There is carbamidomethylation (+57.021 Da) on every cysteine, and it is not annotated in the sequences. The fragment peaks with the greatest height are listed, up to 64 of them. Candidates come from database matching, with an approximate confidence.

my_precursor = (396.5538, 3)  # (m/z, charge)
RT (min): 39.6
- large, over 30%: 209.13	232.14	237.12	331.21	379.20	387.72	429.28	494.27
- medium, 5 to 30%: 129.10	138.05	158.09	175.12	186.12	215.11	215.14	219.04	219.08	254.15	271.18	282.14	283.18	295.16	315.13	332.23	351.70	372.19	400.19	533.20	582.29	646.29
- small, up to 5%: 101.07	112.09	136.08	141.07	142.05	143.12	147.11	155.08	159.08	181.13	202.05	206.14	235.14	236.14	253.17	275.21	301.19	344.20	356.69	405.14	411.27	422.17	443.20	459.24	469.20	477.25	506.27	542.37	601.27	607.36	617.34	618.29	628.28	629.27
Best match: AM[Oxidation]GEQLLPGKK, 99%
Modified residues: oxidation on M2; Chemical formula: C51H90N14O16S; Explained intensity: 21%; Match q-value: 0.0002; Precursor neutral mass: 1186.640 Da
Marked peaks:
147.11: y1
275.21: y2
332.23: y3
429.28: y4
215.14: y4 2+
542.37: y5
219.08: b2
405.14: b4
533.20: b5
646.29: b6
129.10: y1-H2O
411.27: y4-H2O
155.08: b2-CH4SO
469.20: b5-CH4SO
582.29: b6-CH4SO
628.28: b6-H2O
629.27: b6-NH3
618.29: a6
101.07: imm. Q

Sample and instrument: Taxonomy: Homo sapiens. The study maps RNA-binding proteins (the RBPome) of primary T helper cells by UV crosslinking followed by oligo-dT RNA interactome capture and orthogonal organic phase separation. This human RNA interactome capture subset compares UV-crosslinked with non-crosslinked CD4+ T cell blasts cultured under TH0 conditions from separate donors, plus one induced regulatory T cell sample. Recorded for this sample: material: CD4+ T helper cells (TH0 culture); treatment: UV crosslinking; extract: oligo-dT RNA interactome capture eluate, RNase treated. The protease here was trypsin. Which instrument and fragmentation? Q Exactive HF and HCD.